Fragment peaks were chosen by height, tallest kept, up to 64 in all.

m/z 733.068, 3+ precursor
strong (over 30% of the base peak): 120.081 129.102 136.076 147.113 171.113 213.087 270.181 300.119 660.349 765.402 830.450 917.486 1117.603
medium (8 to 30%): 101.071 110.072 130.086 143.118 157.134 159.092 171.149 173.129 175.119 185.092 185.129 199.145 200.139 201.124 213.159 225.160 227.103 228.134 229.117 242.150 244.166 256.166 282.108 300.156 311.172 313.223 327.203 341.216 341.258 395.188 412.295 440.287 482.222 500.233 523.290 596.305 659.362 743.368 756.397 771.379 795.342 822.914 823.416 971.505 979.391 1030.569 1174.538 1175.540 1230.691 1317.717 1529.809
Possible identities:
  LGVVALDPDSLSISGLHNYVK, high
Modifications: none; Bonds covered: 14 of 20; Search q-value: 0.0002; Neutral mass: 2196.182 Da
Labelled peaks: y1 (147.113), y4 (523.290), y5 (660.349), y7 (830.450), y8 (917.486), y9 (1030.569), y10 (1117.603), y11 (1230.691), y12 (1317.717), y12^2 (659.362), y14 (1529.809), y14^2 (765.402), y15^2 (822.914), b2 (171.113), b3 (270.181), b5 (440.287), y1-H2O (129.102), y1-NH3 (130.086), y6-NH3 (756.397), a2 (143.118), a5 (412.295), internal AL-CO (157.134), internal VV-CO (171.149), internal SL-CO (173.129), internal DP-CO (185.092), internal AL (185.129), internal VV (199.145), internal SL (201.124), internal DP (213.087), internal LD (229.117), internal GVV (256.166), internal PDS-H2O (282.108), internal PDS (300.119), internal ALD (300.156), internal GVVA (327.203), internal PDSLS (500.233), immonium H (110.072), immonium Y (136.076), y15^2 13C (823.416)

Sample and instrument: Protease used: trypsin. Spectra from Q Exactive.